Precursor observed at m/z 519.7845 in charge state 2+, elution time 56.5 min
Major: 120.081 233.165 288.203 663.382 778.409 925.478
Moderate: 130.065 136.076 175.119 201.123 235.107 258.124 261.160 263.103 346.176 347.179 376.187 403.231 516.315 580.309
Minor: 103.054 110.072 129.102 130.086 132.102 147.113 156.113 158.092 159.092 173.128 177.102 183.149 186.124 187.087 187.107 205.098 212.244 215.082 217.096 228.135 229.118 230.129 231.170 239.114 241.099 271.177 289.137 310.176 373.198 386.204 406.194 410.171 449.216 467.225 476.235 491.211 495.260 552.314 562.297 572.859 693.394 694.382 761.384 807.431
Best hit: IFDFIDIR (secure)
Chemical formula: C50H75N11O13
Calculated mass: 1037.5546 Da
Intensity explained: 75%
Bonds covered: 7 of 7
Organism: Saccharomyces cerevisiae
Termini: one end was not made by the enzyme
Residues the ladder does not order: none
Peak assignments: 120.081 imm(F), 158.092 y1-NH3, 175.119 y1, 201.123 int(ID-CO), 229.118 int(ID), 233.165 a2, 235.107 int(FD-CO), 261.160 b2, 263.103 int(FD), 271.177 y2-NH3, 288.203 y2, 376.187 b3, 386.204 y3-NH3, 403.231 y3, 410.171 int(FDF), 491.211 int(DFID), 516.315 y4, 663.382 y5, 761.384 y6-NH3, 778.409 y6, 925.478 y7

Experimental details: Species: Saccharomyces cerevisiae. Recorded for this sample: material: affinity-purified protein complexes from cell lysate; medium: YPD rich medium; time: grown to OD600 1.0; extract: anti-FLAG or IgG bead affinity purification, on-bead trypsin digest. For digestion, trypsin was used. The instrument was Q Exactive HF, and the fragmentation method was HCD.